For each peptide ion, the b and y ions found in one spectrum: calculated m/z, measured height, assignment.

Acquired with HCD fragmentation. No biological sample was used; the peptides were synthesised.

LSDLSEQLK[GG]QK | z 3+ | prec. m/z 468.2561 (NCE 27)
147.113 23 y(1)
201.123 72 b(2)
275.171 29 y(2)
316.150 33 b(3)
429.234 16 b(4)
487.767 22 y(7)++
517.309 100 y(3)
544.309 22 y(8)++
601.822 33 y(9)++
630.393 65 y(4)
645.338 61 y(10)++
758.452 36 y(5)
773.368 21 b(7)
887.495 29 y(6)
974.527 56 y(7)

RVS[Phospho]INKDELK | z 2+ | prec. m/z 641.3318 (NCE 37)
147.113 100 y(1)
256.177 50 b(2)
260.197 91 y(2)
447.216 10 b(7)++
504.266 17 y(4)
511.737 12 b(8)++
632.361 12 y(5)
650.302 17 b(5)
746.404 8 y(6)
859.488 9 y(7)
893.424 7 b(7)
1022.467 10 b(8)

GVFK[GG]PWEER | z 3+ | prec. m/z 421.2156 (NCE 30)
157.097 10 b(2)
175.119 11 y(1)
304.166 22 b(3)
322.182 9 b(5)++
358.672 16 y(5)++
433.204 13 y(3)
479.743 6 b(7)++
546.303 4 b(4)
553.275 1 y(7)++
619.283 18 y(4)
643.356 10 b(5)
716.336 100 y(5)

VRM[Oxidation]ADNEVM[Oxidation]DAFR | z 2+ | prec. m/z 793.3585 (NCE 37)
175.119 35 y(1)
256.177 12 b(2)
322.187 9 y(2)
393.224 100 y(3)
416.685 3 b(7)++
508.251 14 y(4)
589.276 11 b(5)
703.319 3 b(6)
754.355 15 y(6)
832.362 8 b(7)
883.398 2 y(7)
931.430 2 b(8)
997.441 7 y(8)
1112.468 2 y(9)
1183.505 2 y(10)

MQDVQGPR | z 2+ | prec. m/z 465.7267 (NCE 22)
260.106 46 b(2)
272.172 3 y(2)
329.193 21 y(3)
375.133 15 b(3)
400.206 18 y(7)++
457.252 9 y(4)
474.202 8 b(4)
556.320 13 y(5)
602.260 4 b(5)
671.347 100 y(6)
799.406 23 y(7)

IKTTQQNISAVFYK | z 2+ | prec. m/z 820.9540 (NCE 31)
147.113 52 y(1)
242.186 75 b(2)
310.176 97 y(2)
343.234 33 b(3)
444.282 7 b(4)
457.245 100 y(3)
543.301 11 b(10)++
556.313 32 y(4)
572.340 11 b(5)
592.835 10 b(11)++
599.317 7 y(10)++
627.350 20 y(5)
666.370 2 b(12)++
700.399 15 b(6)
714.382 57 y(6)
764.412 95 y(13)++
814.442 14 b(7)
827.466 20 y(7)
927.526 19 b(8)
941.509 44 y(8)
1014.558 6 b(9)
1069.568 47 y(9)
1085.595 21 b(10)
1184.663 48 b(11)
1197.626 29 y(10)
1298.674 49 y(11)
1331.732 28 b(12)
1399.722 98 y(12)
1494.795 9 b(13)

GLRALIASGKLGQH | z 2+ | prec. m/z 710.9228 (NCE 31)
156.077 100 y(1)
327.214 7 b(3)
341.157 27 y(3)
454.241 20 y(4)
511.335 5 b(5)
540.848 12 b(11)++
569.359 6 b(12)++
582.336 2 y(5)
624.419 13 b(6)
633.388 17 b(13)++
639.357 4 y(6)
695.456 13 b(7)
726.389 6 y(7)
782.488 9 b(8)
797.426 10 y(8)
839.510 6 b(9)
910.510 4 y(9)
967.605 21 b(10)
1080.689 17 b(11)
1094.632 5 y(11)
1137.710 12 b(12)
1265.769 33 b(13)

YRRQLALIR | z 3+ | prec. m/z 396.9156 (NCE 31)
175.119 100 y(1)
238.640 42 b(3)++
288.203 42 y(2)
302.669 17 b(4)++
394.730 33 b(6)++
401.287 92 y(3)
435.288 25 y(7)++
451.272 83 b(7)++
472.324 100 y(4)
507.814 33 b(8)++
585.408 25 y(5)
713.467 17 y(6)

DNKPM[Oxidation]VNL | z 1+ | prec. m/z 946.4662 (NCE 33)
230.077 4 b(2)
246.145 4 y(2)
345.213 8 y(3)
358.172 7 b(3)
455.225 8 b(4)
492.249 4 y(4)
589.301 100 y(5)
602.260 9 b(5)
701.329 14 b(6)
717.396 9 y(6)
815.372 11 b(7)
831.439 9 y(7)

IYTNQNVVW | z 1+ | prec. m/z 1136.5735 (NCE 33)
205.097 23 y(1)
277.155 100 b(2)
304.166 28 y(2)
378.202 57 b(3)
492.245 42 b(4)
620.304 88 b(5)
734.347 64 b(6)
833.415 69 b(7)